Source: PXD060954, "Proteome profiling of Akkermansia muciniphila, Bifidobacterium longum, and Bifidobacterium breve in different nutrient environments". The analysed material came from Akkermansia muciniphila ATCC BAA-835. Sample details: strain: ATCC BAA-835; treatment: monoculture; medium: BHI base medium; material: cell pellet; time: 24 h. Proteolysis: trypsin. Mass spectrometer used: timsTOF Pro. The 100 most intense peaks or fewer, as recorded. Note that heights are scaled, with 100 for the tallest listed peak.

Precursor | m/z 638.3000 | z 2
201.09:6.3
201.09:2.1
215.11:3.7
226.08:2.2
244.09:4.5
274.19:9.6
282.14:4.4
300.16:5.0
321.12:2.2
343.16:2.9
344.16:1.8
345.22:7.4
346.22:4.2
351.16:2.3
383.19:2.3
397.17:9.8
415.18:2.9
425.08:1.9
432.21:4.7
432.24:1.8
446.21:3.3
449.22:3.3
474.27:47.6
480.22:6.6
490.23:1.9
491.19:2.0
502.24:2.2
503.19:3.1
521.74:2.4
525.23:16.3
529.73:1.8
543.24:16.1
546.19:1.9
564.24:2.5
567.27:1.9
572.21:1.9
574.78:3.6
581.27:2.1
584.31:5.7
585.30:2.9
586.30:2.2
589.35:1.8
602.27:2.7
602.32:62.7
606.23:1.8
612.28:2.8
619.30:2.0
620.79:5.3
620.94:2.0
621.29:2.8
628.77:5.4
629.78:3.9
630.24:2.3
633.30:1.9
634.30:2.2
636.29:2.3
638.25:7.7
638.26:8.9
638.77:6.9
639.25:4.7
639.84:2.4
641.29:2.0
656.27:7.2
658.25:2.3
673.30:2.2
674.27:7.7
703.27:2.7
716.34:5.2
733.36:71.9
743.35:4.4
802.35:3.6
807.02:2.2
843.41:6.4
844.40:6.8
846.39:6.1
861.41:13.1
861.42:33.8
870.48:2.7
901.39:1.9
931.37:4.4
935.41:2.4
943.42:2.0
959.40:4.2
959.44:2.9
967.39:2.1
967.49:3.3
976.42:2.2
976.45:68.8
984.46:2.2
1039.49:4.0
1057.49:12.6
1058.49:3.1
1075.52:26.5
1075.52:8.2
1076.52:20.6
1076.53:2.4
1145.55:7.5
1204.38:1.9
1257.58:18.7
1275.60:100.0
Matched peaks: 201.09 [b2]; 244.09 [int. DQ]; 274.19 [y2]; 282.14 [b3-H2O]; 300.16 [b3]; 343.16 [int. VDQ]; 345.22 [y3]; 397.17 [b4-H2O]; 415.18 [b4]; 474.27 [y4]; 480.22 [y8-NH3^2]; 503.19 [int. DQMQ]; 525.23 [b5-H2O]; 543.24 [b5]; 584.31 [y5-H2O]; 585.30 [y5-NH3]; 602.32 [y5]; 656.27 [b6-H2O]; 674.27 [b6]; 716.34 [y6-NH3]; 733.36 [y6]; 802.35 [b7]; 843.41 [y7-H2O]; 844.40 [y7-NH3]; 861.42 [y7]; 931.37 [b8]; 959.44 [y8-NH3]; 976.45 [y8]; 1057.49 [y9-H2O]; 1058.49 [y9-H2O 13C]; 1075.52 [y9]; 1076.53 [y9 13C]; 1275.60 [parent]
Peptide: EAVDQMQEAVR [99%]
Chemical formula: C51H86N16O20S | Theoretical neutral mass: 1274.5925 Da | Precursor error: -5.5 ppm | Intensity explained: 68% | Bond coverage: 8 of 10 | From protein: Cytochrome C family protein (Amuc_0379, B2UNA6) | Position in protein: 635-645